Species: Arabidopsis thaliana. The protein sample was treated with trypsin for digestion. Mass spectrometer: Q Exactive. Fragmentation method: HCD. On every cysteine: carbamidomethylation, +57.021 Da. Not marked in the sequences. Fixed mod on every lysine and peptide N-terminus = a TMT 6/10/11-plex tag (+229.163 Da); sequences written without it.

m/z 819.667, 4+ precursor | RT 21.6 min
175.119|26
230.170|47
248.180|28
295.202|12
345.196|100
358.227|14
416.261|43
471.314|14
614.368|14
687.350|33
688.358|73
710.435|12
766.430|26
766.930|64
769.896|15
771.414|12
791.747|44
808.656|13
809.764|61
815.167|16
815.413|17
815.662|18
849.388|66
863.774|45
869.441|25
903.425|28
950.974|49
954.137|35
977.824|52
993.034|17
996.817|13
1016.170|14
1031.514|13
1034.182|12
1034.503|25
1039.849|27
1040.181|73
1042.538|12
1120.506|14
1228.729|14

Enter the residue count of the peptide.
Length: 23 residues.

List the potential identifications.
N(deam)GGIDTDKDYPYKGVDGTCDQIR
Conf.: 0.98

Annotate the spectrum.
y1+ 175.119 | y3+ 416.261 | y7+ 849.388 | y10+ 1120.506 | y13++ 869.441 | y14++ 950.974 | y16+++ 791.747 | y18+++ 863.774 | y22+++ 977.824 | b1+ 345.196 | b5+ 687.350 | b7+ 903.425 | b9++ 688.358 | b10++ 769.896 | b15+++ 771.414 | b16+++ 809.764 | b20+++ 954.137 | b21+++ 996.817 | precursor-H2O++++ 815.167 | precursor-NH3++++ 815.413 | intact tag 230.170 | precursor-NH3++++ iso1 815.662

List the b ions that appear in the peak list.
b1, b5, b7, b9, b10, b15, b16, b20 and b21.